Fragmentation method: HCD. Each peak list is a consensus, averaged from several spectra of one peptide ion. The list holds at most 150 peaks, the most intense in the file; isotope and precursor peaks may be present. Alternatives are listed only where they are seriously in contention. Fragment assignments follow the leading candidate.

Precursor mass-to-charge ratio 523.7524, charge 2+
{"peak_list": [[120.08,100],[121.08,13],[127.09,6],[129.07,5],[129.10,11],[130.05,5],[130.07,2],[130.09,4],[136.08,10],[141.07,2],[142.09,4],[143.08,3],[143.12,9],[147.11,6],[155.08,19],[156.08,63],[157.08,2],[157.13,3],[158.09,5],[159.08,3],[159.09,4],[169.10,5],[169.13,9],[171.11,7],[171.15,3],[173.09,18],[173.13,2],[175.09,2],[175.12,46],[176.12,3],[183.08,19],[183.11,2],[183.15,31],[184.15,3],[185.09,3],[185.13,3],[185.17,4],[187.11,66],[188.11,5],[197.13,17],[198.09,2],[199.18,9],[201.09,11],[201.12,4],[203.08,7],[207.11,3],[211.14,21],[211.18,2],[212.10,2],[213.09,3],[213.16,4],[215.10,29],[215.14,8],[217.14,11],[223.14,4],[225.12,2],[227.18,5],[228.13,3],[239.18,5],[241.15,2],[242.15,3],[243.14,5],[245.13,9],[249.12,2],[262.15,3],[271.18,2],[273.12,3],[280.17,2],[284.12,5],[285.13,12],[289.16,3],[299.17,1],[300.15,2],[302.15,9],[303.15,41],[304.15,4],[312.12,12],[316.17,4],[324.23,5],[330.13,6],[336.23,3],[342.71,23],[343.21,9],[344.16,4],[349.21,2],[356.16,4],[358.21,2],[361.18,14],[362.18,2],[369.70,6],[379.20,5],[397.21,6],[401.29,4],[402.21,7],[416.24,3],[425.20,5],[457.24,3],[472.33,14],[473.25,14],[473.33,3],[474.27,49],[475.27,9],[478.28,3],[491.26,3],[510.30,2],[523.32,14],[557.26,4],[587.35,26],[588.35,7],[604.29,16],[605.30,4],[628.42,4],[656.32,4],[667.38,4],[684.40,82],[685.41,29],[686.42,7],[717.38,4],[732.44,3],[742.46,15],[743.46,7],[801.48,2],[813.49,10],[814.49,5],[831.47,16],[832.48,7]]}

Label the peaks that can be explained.
m/z 156.08: y1 +H
m/z 303.15: y2 +F
m/z 402.21: y3 +V
m/z 473.25: y4 +A
m/z 604.29: y5 +M
m/z 717.38: y6 +I
m/z 201.09: b2 +EA
m/z 330.13: b3 +E
m/z 285.13: y2-H2O
m/z 183.08: b2-H2O
m/z 312.12: b3-H2O
m/z 425.20: b4-H2O
m/z 173.09: a2
m/z 302.15: internal MAV
m/z 316.17: internal IMA
m/z 120.08: immonium F
m/z 121.08: immonium F 13C
m/z 157.08: y1 13C
m/z 304.15: y2 13C
m/z 605.30: y5 13C

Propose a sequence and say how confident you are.
EAEIMAVFH [0.99]

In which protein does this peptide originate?
dTDP-4-amino-4,6-dideoxygalactose transaminase (wecE, P27833), residues 312 to 320.

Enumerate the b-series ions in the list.
b2 and b3.

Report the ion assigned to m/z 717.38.
The peak at m/z 717.38 comes from y6, that is, the last 6 residues (IMAVFH), charge 1+.

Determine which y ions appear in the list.
y1, y2, y3, y4, y5 and y6.